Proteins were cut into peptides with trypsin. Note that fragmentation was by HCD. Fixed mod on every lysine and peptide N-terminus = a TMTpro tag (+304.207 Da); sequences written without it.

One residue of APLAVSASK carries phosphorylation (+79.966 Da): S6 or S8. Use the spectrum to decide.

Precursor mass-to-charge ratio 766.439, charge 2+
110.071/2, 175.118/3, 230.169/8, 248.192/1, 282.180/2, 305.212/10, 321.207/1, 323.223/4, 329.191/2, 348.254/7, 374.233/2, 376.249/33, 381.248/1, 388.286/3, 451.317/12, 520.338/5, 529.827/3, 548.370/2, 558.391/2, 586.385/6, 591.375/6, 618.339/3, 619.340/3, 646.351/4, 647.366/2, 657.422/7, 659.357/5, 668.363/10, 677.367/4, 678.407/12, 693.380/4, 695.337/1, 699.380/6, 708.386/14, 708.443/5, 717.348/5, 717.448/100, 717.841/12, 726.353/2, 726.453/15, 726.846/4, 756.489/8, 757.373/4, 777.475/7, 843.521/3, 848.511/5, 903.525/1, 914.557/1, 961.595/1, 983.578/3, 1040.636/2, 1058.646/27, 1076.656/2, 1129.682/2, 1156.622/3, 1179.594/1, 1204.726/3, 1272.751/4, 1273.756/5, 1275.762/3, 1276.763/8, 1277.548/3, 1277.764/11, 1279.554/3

The peptide is APLAVSAS[Phospho]K; the site is S8. The signal assigned to b6+ at 843.521 and b7+ at 914.557 is compatible with S8 and not with S6.

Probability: 99%
Peak identities: 717.448: precursor-H3PO4++ | 376.249: b1+ | 1058.646: y8-H3PO4+ | 678.407: y4-H3PO4+ | 451.317: y1+ | 305.212: intact tag | 756.489: b5+ | 657.422: b4+ | 348.254: a1+ | 777.475: y5-H3PO4+ | 591.375: y3-H3PO4+ | 586.385: b3+ | 848.511: y6-H3PO4+ | 520.338: y2-H3PO4+ | 843.521: b6+ | 529.827: y8-H3PO4++ | 983.578: b8-H3PO4+ | 1156.622: y8+ | 282.180: PLA internal | 558.391: a3+ | 914.557: b7+ | 961.595: y7-H3PO4+ | 381.248: PLAV internal